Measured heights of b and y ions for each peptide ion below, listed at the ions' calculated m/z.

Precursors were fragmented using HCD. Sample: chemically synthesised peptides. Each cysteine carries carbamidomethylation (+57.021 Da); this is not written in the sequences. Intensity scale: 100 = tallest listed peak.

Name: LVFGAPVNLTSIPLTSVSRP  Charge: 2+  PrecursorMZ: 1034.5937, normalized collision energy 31
m/z:213.160 | relInt:11 | assignment:b2
m/z:272.172 | relInt:2 | assignment:y2
m/z:359.204 | relInt:7 | assignment:y3
m/z:360.228 | relInt:2 | assignment:b3
m/z:417.250 | relInt:8 | assignment:b4
m/z:458.272 | relInt:4 | assignment:y4
m/z:488.287 | relInt:14 | assignment:b5
m/z:545.304 | relInt:8 | assignment:y5
m/z:585.340 | relInt:4 | assignment:b6
m/z:646.352 | relInt:6 | assignment:y6
m/z:684.408 | relInt:4 | assignment:b7
m/z:742.428 | relInt:2 | assignment:y14²⁺
m/z:759.436 | relInt:4 | assignment:y7
m/z:790.954 | relInt:15 | assignment:y15²⁺
m/z:798.451 | relInt:3 | assignment:b8
m/z:826.473 | relInt:3 | assignment:y16²⁺
m/z:856.489 | relInt:100 | assignment:y8
m/z:911.535 | relInt:6 | assignment:b9
m/z:928.517 | relInt:3 | assignment:y18²⁺
m/z:969.573 | relInt:12 | assignment:y9
m/z:1012.583 | relInt:2 | assignment:b10
m/z:1056.605 | relInt:24 | assignment:y10
m/z:1099.615 | relInt:1 | assignment:b11
m/z:1157.652 | relInt:36 | assignment:y11
m/z:1212.699 | relInt:1 | assignment:b12
m/z:1270.737 | relInt:11 | assignment:y12
m/z:1384.779 | relInt:14 | assignment:y13
m/z:1483.848 | relInt:3 | assignment:y14
m/z:1580.901 | relInt:30 | assignment:y15
m/z:1651.938 | relInt:1 | assignment:y16
m/z:1708.959 | relInt:1 | assignment:y17
m/z:1709.984 | relInt:1 | assignment:b17

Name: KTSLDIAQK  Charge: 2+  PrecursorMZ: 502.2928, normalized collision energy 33
m/z:147.113 | relInt:48 | assignment:y1
m/z:230.150 | relInt:8 | assignment:b2
m/z:275.171 | relInt:19 | assignment:y2
m/z:346.208 | relInt:30 | assignment:y3
m/z:429.240 | relInt:9 | assignment:b8²⁺
m/z:459.293 | relInt:26 | assignment:y4
m/z:545.293 | relInt:17 | assignment:b5
m/z:574.320 | relInt:19 | assignment:y5
m/z:658.377 | relInt:12 | assignment:b6
m/z:687.404 | relInt:11 | assignment:y6
m/z:729.414 | relInt:22 | assignment:b7
m/z:774.436 | relInt:72 | assignment:y7
m/z:857.473 | relInt:22 | assignment:b8
m/z:875.483 | relInt:100 | assignment:y8

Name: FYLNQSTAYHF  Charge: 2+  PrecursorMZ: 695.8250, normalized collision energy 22
m/z:166.086 | relInt:5 | assignment:y1
m/z:303.145 | relInt:14 | assignment:y2
m/z:311.139 | relInt:92 | assignment:b2
m/z:424.223 | relInt:24 | assignment:b3
m/z:427.196 | relInt:2 | assignment:y7²⁺
m/z:466.208 | relInt:8 | assignment:y3
m/z:484.217 | relInt:6 | assignment:y8²⁺
m/z:537.246 | relInt:16 | assignment:y4
m/z:538.266 | relInt:13 | assignment:b4
m/z:540.759 | relInt:30 | assignment:y9²⁺
m/z:613.285 | relInt:16 | assignment:b10²⁺
m/z:622.291 | relInt:17 | assignment:y10²⁺
m/z:638.293 | relInt:16 | assignment:y5
m/z:666.325 | relInt:18 | assignment:b5
m/z:725.325 | relInt:52 | assignment:y6
m/z:753.357 | relInt:4 | assignment:b6
m/z:853.384 | relInt:31 | assignment:y7
m/z:854.404 | relInt:11 | assignment:b7
m/z:967.427 | relInt:84 | assignment:y8
m/z:1080.511 | relInt:100 | assignment:y9
m/z:1088.505 | relInt:3 | assignment:b9
m/z:1243.574 | relInt:5 | assignment:y10

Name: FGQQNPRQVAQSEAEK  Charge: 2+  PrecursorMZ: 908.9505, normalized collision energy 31
m/z:147.113 | relInt:82 | assignment:y1
m/z:276.155 | relInt:63 | assignment:y2
m/z:333.156 | relInt:42 | assignment:b3
m/z:347.193 | relInt:100 | assignment:y3
m/z:476.235 | relInt:19 | assignment:y4
m/z:528.273 | relInt:12 | assignment:b9²⁺
m/z:563.267 | relInt:85 | assignment:y5
m/z:575.257 | relInt:20 | assignment:b5
m/z:691.326 | relInt:20 | assignment:y6
m/z:735.858 | relInt:14 | assignment:b13²⁺
m/z:742.876 | relInt:16 | assignment:y13²⁺
m/z:762.363 | relInt:90 | assignment:y7
m/z:771.376 | relInt:21 | assignment:b14²⁺
m/z:806.906 | relInt:15 | assignment:y14²⁺
m/z:828.411 | relInt:15 | assignment:b7
m/z:835.416 | relInt:39 | assignment:y15²⁺
m/z:835.898 | relInt:70 | assignment:b15²⁺
m/z:956.470 | relInt:15 | assignment:b8
m/z:1055.538 | relInt:91 | assignment:b9
m/z:1126.575 | relInt:80 | assignment:b10
m/z:1242.644 | relInt:81 | assignment:y11
m/z:1254.634 | relInt:90 | assignment:b11
m/z:1341.666 | relInt:41 | assignment:b12
m/z:1356.687 | relInt:18 | assignment:y12
m/z:1470.708 | relInt:83 | assignment:b13
m/z:1541.745 | relInt:18 | assignment:b14

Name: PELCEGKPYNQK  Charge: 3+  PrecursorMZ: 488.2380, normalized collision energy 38
m/z:147.113 | relInt:43 | assignment:y1
m/z:195.111 | relInt:7 | assignment:y3²⁺
m/z:227.103 | relInt:67 | assignment:b2
m/z:275.171 | relInt:8 | assignment:y2
m/z:325.169 | relInt:19 | assignment:y5²⁺
m/z:340.187 | relInt:29 | assignment:b3
m/z:389.214 | relInt:32 | assignment:y3
m/z:389.216 | relInt:32 | assignment:y6²⁺
m/z:456.218 | relInt:7 | assignment:b8²⁺
m/z:500.217 | relInt:17 | assignment:b4
m/z:552.278 | relInt:22 | assignment:y4
m/z:562.264 | relInt:15 | assignment:y9²⁺
m/z:649.330 | relInt:100 | assignment:y5
m/z:834.447 | relInt:14 | assignment:y7
m/z:963.489 | relInt:6 | assignment:y8